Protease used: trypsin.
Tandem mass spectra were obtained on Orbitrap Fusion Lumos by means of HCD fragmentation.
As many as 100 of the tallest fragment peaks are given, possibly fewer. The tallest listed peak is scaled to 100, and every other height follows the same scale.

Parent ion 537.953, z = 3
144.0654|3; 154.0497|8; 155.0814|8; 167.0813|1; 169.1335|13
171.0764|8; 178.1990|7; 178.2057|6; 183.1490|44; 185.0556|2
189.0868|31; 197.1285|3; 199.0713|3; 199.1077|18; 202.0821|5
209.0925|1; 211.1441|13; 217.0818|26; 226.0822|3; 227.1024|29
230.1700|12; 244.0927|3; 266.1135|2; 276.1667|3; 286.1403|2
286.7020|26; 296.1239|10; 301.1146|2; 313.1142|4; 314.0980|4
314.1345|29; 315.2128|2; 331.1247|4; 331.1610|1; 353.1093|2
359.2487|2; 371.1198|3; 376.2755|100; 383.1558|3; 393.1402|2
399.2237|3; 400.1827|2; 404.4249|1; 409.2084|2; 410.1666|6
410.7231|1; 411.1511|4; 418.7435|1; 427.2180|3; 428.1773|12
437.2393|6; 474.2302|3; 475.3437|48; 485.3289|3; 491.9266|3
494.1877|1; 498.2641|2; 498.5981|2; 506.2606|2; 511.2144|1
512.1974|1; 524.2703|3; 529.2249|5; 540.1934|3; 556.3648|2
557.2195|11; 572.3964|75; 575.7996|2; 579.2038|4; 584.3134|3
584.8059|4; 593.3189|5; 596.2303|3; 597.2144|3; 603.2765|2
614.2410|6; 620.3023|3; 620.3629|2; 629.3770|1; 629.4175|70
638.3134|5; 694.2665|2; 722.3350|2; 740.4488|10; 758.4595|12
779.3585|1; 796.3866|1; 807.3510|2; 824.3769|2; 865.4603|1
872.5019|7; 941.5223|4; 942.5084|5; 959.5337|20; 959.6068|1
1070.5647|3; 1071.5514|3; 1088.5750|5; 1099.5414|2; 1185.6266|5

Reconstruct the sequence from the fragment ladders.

Neutral mass 1610.837 Da (precursor m/z 537.953, 3+).

y series | from C-terminus | start H2O + H+ (19.018):
y1 376.2755: +357.2577 = K(+229.16)
y2 475.3437: +99.0682 = V
y3 572.3964: +97.0527 = P
y4 629.4175: +57.0211 = G
y5 758.4595: +129.0420 = E
y6 872.5019: +114.0424 = N
y7 959.5337: +87.0318 = S
y8 1088.5750: +129.0413 = E
y9 1185.6266: +97.0516 = P
Remainder from the last y ion to MH+: 426.22 = a gap, not read here

b ions read from the N-terminal end; the starting point is a proton (1.007):
b2 217.0818: +216.0745 = a gap, perhaps D + T, or E + S
b3 314.1345: +97.0527 = P
b4 427.2180: +113.0835 = L/I
b5 524.2703: +97.0523 = P

From these steps alone: <gap 216.0745>PLPESNEGPVK(tmt). Mass does not tell L from I, so L stands for either.

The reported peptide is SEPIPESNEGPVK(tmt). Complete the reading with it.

Gap 216.0745 -> SE (216.075)
Total: 1610.835 Da calculated, 1610.837 Da from the precursor.

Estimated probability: 99%
Peaks accounted for: 155.0814: internal GP, 169.1335: internal PV-CO, 183.1490: internal PI-CO, 189.0868: a(2), 197.1285: internal PV, 199.0713: b(2)-H2O, 199.1077: internal EP-CO, 202.0821: internal SN, 209.0925: internal EP-H2O, 211.1441: internal PI, 217.0818: b(2), 226.0822: internal NE-H2O, 227.1024: internal EP, 230.1700: tag ion, 244.0927: internal NE, 286.1403: a(3), 286.7020: y(3)++, 296.1239: b(3)-H2O, 301.1146: internal NEG, 313.1142: internal ESN-H2O, 314.1345: b(3), 315.2128: y(4)++, 331.1247: internal ESN, 359.2487: y(1)-NH3, 376.2755: y(1), 399.2237: a(4), 409.2084: b(4)-H2O, 427.2180: b(4), 428.1773: internal PESN, 437.2393: internal EPIP, 475.3437: y(2), 506.2606: b(5)-H2O, 524.2703: b(5), 557.2195: internal PESNE, 572.3964: y(3), 584.3134: y(9)-H2O++, 584.8059: y(9)-NH3++, 593.3189: y(9)++, 614.2410: internal PESNEG, 629.4175: y(4), 638.3134: internal PIPESN, 722.3350: b(7)-H2O, 740.4488: y(5)-H2O, 758.4595: y(5), 872.5019: y(6), 941.5223: y(7)-H2O, 942.5084: y(7)-NH3, 959.5337: y(7), 1070.5647: y(8)-H2O, 1071.5514: y(8)-NH3, 1088.5750: y(8), 1185.6266: y(9)